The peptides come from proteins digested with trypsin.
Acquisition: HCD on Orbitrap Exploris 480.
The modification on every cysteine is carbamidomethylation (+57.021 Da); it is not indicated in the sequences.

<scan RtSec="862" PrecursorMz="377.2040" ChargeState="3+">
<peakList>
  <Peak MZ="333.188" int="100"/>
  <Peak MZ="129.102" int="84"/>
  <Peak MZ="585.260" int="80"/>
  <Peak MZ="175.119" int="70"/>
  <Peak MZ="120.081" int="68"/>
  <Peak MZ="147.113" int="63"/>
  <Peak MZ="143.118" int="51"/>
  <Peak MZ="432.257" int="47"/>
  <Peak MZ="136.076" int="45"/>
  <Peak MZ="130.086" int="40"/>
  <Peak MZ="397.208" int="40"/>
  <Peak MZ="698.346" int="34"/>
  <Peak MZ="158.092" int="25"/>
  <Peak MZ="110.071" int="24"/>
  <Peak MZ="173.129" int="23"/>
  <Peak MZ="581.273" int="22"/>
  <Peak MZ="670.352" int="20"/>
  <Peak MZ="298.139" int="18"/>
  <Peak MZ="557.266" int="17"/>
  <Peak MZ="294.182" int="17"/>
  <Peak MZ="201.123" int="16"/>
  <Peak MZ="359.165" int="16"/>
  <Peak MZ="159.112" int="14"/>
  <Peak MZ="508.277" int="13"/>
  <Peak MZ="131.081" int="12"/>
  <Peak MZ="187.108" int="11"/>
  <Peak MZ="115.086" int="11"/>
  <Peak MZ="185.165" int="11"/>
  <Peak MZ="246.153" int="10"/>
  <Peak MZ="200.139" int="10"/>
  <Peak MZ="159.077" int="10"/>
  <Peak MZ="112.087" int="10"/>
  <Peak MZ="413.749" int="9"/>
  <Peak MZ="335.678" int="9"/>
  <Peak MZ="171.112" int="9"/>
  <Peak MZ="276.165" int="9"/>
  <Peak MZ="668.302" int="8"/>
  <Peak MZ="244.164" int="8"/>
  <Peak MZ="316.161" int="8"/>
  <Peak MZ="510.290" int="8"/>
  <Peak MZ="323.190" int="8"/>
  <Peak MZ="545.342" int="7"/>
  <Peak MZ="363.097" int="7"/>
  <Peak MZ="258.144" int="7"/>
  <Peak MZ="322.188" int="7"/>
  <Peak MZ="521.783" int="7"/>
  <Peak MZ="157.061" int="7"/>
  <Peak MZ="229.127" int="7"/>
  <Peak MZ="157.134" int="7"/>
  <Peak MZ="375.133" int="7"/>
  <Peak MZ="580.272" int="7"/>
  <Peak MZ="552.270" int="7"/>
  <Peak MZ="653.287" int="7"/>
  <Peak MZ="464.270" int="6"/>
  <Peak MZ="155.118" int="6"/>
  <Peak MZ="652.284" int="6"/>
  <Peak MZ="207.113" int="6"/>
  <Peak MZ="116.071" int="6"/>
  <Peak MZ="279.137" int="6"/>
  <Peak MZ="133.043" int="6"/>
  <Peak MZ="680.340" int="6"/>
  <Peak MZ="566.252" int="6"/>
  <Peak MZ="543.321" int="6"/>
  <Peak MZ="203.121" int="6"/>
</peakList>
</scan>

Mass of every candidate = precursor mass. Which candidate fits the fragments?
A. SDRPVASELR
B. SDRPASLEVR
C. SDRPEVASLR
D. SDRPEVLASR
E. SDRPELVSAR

Answer: E

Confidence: 99%
Ions assigned: 112.087 immonium R-NH3, 158.092 y1-NH3, 175.119 y1, 229.127 y2-NH3, 246.153 y2, 258.144 int(VSA), 316.161 y3-NH3, 333.188 y3, 359.165 b3, 432.257 y4, 464.270 y8²⁺, 521.783 y9²⁺, 545.342 y5, 557.266 a5, 585.260 b5, 670.352 a6, 680.340 b6-H2O, 698.346 b6